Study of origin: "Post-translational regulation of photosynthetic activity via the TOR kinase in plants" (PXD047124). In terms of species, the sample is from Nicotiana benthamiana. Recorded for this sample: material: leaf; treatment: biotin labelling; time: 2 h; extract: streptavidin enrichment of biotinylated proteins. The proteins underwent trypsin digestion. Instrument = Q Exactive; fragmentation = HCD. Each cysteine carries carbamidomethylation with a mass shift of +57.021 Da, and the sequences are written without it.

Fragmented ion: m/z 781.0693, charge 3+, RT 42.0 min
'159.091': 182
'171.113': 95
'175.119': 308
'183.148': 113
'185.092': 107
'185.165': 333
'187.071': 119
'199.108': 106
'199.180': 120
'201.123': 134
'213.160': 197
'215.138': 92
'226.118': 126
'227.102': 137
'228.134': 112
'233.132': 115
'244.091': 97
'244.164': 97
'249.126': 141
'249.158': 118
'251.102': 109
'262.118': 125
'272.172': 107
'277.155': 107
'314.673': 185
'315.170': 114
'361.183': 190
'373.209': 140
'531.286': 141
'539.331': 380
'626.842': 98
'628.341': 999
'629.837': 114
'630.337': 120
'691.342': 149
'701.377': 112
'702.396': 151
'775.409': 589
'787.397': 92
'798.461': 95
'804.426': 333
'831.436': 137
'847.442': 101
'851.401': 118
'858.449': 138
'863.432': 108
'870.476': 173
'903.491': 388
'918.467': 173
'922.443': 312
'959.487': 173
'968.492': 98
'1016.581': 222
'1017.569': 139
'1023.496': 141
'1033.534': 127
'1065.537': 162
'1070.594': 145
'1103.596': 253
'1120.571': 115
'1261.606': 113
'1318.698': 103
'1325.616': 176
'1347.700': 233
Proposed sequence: KDLYGNIVLSGGTTM(+15.99)FPGIADR (confidence 99%)
Mods: oxidation on M15
Share of listed intensity explained: 58%
Bond coverage: 12 of 21
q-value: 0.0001
Order not shown by the fragments: K1-N6, G11-T13, G18-I19, A20-D21
Peak assignments:
y6 628.341
y7 775.409
b8 903.491
int. IV-CO 185.165
b7 804.426
y8 922.443
y1 175.119
b10 1103.596
b9 1016.581
int. IV 213.160
y3 361.183
y6²⁺ 314.673
y13 1325.616
y9-CH4SO 959.487
b6 691.342
y9 1023.496
y5 531.286
y8-CH4SO 858.449
b2-NH3 227.102
int. LS 201.123
b2-H2O 226.118
int. AD 187.071
int. LY-CO 249.158
b14-H2O²⁺ 701.377
int. NI 228.134
int. LY 277.155
b13 1318.698
int. GI 171.113
b7-NH3 787.397